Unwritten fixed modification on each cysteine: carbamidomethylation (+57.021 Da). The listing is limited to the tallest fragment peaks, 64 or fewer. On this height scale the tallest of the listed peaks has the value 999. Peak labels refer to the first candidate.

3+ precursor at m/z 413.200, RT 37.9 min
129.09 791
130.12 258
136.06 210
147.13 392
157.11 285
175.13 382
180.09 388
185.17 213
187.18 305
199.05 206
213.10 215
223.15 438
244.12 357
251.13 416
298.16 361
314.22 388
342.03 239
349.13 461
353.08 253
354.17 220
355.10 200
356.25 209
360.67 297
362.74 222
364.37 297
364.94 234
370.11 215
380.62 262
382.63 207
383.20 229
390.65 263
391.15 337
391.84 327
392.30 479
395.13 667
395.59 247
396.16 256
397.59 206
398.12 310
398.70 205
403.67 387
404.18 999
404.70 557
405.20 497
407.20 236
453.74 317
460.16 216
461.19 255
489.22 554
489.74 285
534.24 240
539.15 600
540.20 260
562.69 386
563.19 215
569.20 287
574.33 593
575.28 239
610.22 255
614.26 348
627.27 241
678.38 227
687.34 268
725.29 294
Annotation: 175.13 = y(1), 534.24 = y(5), 360.67 = y(7)^2, 453.74 = y(9)^2, 489.22 = y(10)^2, 562.69 = y(11)^2, 157.11 = y(1)-18
Peptide: LM(+15.99)AGEDASGSKR
Est. probability: 90%
Formula: C48H84N16O20S
Calculated mass: 1236.5769 Da
Explained intensity: 12%
Backbone bonds with an ion: 6 of 11
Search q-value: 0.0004
Taxon: Mus musculus
Measured neutral mass: 1236.578 Da

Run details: Source organism: Mus musculus. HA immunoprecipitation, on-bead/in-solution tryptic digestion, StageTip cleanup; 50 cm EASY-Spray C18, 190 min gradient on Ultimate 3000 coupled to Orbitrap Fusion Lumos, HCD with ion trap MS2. Protein digestion was performed with trypsin. Fragmentation by HCD; spectra measured on Orbitrap Fusion Lumos. Fragment tolerance: 0.5 m/z.